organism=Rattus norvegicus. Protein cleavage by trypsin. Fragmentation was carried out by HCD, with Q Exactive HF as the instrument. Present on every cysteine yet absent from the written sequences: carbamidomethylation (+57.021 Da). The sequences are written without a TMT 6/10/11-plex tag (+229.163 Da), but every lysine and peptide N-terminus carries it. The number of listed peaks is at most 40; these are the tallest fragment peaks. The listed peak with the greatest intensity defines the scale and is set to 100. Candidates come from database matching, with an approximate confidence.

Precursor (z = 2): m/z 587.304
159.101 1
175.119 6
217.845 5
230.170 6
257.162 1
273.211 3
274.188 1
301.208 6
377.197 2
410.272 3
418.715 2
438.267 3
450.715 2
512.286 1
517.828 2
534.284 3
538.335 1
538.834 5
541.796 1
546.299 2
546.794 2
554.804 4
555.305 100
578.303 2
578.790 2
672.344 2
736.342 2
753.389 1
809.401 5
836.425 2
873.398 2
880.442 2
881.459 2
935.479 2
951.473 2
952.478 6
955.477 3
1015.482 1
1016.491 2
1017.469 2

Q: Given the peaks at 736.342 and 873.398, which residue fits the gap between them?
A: The residue matching the gap of 137.056 is histidine (H), residue mass 137.059.

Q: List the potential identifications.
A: AHGNSGM[Oxidation]VR [0.99]

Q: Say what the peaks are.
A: 175.119: y1, 230.170: tag ion, 257.162: y2-NH3, 273.211: a1, 274.188: y2, 301.208: b1, 377.197: b6 2+, 410.272: a2, 438.267: b2, 450.715: b7 2+, 555.305: parent-CH4SO 2+, 578.303: parent-H2O 2+, 578.790: parent-NH3 2+, 672.344: y7-CH4SO, 736.342: y7, 753.389: b6, 809.401: y8-CH4SO, 836.425: b7-CH4SO, 873.398: y8